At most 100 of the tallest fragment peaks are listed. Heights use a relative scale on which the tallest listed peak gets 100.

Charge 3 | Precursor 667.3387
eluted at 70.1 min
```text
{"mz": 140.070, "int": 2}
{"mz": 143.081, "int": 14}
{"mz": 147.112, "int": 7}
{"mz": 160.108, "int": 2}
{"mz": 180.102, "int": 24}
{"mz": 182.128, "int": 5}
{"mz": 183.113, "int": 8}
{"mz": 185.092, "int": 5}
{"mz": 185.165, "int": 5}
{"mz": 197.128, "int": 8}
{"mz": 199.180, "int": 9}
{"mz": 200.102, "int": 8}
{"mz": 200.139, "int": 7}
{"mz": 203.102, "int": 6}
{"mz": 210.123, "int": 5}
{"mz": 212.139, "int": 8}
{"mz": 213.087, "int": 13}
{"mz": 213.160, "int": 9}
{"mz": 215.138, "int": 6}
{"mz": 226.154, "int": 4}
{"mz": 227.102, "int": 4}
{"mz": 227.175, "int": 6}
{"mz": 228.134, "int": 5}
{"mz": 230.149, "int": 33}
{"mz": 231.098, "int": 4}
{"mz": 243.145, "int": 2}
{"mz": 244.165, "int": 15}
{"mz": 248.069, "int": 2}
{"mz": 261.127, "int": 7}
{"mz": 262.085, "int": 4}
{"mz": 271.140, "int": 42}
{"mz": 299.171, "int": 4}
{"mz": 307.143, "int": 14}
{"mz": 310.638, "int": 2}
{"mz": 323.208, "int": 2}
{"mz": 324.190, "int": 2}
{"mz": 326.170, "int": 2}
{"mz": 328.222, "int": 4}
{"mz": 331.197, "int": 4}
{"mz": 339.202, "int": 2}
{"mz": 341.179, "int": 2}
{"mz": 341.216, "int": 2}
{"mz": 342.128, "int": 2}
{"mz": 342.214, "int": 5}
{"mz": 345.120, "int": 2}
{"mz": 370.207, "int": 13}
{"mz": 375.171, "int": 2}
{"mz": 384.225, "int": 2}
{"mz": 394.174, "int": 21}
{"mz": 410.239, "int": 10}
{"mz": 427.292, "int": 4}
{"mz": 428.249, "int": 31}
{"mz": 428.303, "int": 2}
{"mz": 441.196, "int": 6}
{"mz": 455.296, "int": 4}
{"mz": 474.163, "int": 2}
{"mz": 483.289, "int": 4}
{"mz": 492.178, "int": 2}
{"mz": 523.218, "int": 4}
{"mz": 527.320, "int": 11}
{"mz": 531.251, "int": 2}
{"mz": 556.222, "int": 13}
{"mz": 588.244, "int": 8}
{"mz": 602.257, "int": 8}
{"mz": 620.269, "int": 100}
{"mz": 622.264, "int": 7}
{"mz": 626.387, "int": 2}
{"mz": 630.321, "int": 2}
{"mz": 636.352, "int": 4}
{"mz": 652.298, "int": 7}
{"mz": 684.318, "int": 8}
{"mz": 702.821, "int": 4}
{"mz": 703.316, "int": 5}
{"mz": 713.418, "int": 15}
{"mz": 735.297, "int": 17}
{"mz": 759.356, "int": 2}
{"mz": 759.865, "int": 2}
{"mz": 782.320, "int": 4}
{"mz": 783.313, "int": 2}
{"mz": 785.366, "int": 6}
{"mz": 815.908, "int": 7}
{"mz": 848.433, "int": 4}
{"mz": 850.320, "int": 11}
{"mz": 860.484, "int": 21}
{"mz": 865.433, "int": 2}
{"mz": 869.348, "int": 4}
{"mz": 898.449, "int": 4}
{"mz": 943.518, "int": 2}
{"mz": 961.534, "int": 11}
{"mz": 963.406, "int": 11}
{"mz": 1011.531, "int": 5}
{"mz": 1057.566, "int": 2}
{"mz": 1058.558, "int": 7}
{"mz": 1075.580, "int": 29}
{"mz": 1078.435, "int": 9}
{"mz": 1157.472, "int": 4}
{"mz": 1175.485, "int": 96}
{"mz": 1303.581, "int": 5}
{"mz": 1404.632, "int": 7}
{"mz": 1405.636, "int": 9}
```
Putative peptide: AAQVLITKPDIDDPESC(+57.02)K (confidence 99%)
Mods: carbamidomethylation on C17
Formula: C85H142N22O31S
Mass error: +0.5 ppm
Share of listed intensity explained: 67%
From protein: Delta-1-pyrroline-5-carboxylate synthase (MEDL_37784, A0A8S3T1Z1)
Organism: Mytilus edulis
Fragment annotation:
y5	620.269
y10	1175.485
b3	271.140
internal-TK	230.149
y3	394.174
y6	735.297
b2	143.081
y2	307.143
b4	370.207
internal-PD	213.087
internal-PDIDD	556.222
y7	850.320
y8	963.406
internal-LI-CO	199.180
internal-VL	213.160
y9	1078.435
y12 M+1	1405.636
y10++	588.244
internal-TK-H2O	212.139
internal-AQ	200.102
y5-H2O	602.257
internal-IT-H2O	197.128
y14++	815.908
internal-QV-CO	200.139
y1	147.112
y12	1404.632
y11++	652.298
internal-LI	227.175
internal-PDID	441.196
internal-IT	215.138
internal-VL-CO	185.165
y11	1303.581
internal-PD-CO	185.092
a4	342.214
internal-QV	228.134
internal-LIT	328.222
y4	523.218
y10-H2O	1157.472
y12++	702.821
b5	483.289
internal-AQV	299.171
internal-VLIT	427.292
internal-KP	226.154
a5	455.296
internal-PE	227.102
internal-PDI	326.170
internal-PESC(+57.02)	474.163
internal-KPD	341.179
internal-DPE	342.128
a3	243.145
internal-QVL	341.216
internal-SC(+57.02)	248.069
y15++	865.433
y13++	759.356
y5++	310.638

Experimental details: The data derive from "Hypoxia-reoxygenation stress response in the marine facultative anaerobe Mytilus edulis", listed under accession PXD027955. Species of origin: Mytilus edulis. Conditions of this sample: material: digestive gland mitochondria; extract: phosphoprotein enrichment; treatment: hypoxia-reoxygenation (10 min anoxia, 15 min reoxygenation). Proteins were subjected to digestion with trypsin. For these measurements the instrument was Q Exactive.